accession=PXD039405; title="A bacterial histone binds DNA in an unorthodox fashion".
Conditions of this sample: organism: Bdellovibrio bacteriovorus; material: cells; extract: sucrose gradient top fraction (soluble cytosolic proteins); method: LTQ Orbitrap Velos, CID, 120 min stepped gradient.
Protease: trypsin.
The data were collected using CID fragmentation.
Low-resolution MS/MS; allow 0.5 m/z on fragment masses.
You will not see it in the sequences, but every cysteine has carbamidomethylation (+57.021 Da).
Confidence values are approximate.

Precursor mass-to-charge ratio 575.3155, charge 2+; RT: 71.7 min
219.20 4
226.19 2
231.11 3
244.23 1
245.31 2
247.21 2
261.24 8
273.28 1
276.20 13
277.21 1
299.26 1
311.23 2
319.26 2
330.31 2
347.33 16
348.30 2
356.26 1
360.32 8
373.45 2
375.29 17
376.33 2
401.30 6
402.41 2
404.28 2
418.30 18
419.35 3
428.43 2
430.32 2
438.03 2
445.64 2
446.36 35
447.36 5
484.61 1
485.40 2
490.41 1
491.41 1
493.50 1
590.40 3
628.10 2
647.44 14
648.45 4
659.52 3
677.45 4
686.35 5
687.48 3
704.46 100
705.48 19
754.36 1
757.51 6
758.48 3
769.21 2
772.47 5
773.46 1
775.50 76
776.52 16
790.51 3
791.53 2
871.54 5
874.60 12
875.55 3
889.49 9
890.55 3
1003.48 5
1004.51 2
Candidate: GAFVAGSSIVNK
Probability correct: 99%
Mods: none
Mass error: -2.2 ppm
Cleavages seen: 8 of 11
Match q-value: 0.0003
Protein: Acyl-[acyl-carrier-protein]--UDP-N-acetylglucosamine O-acyltransferase (B9G79_11360, A0A1Z3N9H5)
Protein's organism: Bdellovibrio bacteriovorus
Residues the ladder does not order: G1-F3, N11-K12
Annotated peaks: 704.46 y7; 775.50 y8; 446.36 b5; 705.48 y7+i; 418.30 a5; 375.29 b4; 347.33 a4; 776.52 y8+i; 647.44 y6; 276.20 b3; 874.60 y9; 889.49 b10; 360.32 y3; 261.24 y2; 757.51 y8-H2O; 447.36 b5+i; 772.47 b9-H2O; 871.54 b10-H2O; 677.45 b8; 648.45 y6+i; 659.52 b8-H2O; 790.51 b9; 875.55 y9+i; 890.55 b10+i; 590.40 b7; 485.40 b6-H2O; 428.43 b5-H2O; 376.33 b4+i; 791.53 b9+i; 773.46 b9-H2O+i